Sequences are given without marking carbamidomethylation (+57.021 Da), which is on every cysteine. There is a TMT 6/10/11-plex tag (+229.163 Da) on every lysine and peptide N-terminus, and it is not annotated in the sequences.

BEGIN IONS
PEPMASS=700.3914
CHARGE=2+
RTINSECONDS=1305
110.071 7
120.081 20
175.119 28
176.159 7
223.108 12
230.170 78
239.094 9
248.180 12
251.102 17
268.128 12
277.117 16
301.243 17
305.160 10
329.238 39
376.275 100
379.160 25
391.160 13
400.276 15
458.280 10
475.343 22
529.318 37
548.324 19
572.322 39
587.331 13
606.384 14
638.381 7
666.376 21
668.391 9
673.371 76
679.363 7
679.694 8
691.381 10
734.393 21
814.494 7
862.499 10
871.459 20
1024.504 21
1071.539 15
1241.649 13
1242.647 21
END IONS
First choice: VAEHWGDK [confident]
Modified residues: only the fixed ones; Mass error: +1.5 ppm; Share of listed intensity explained: 47%; Cleavages seen: 6 of 7; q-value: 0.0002; Measured neutral mass: 1398.768 Da; Residues whose order the peaks leave open: G6-D7
Fragment matches: [(110.071, "immonium H"), (230.170, "cleaved tag"), (301.243, "a1"), (329.238, "b1"), (376.275, "y1"), (400.276, "b2"), (529.318, "b3"), (548.324, "y3"), (638.381, "a4"), (666.376, "b4"), (691.381, "prec-H2O++"), (871.459, "y5"), (1024.504, "b7"), (1071.539, "y7")]

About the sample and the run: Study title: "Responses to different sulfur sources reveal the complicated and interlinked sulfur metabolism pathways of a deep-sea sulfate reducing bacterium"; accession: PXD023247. The analysed material came from Oceanidesulfovibrio marinus. Recorded for this sample: run type: fraction series; strain: CS1; material: cells. Protease used: trypsin. Fragmentation by HCD; spectra measured on Q Exactive Plus.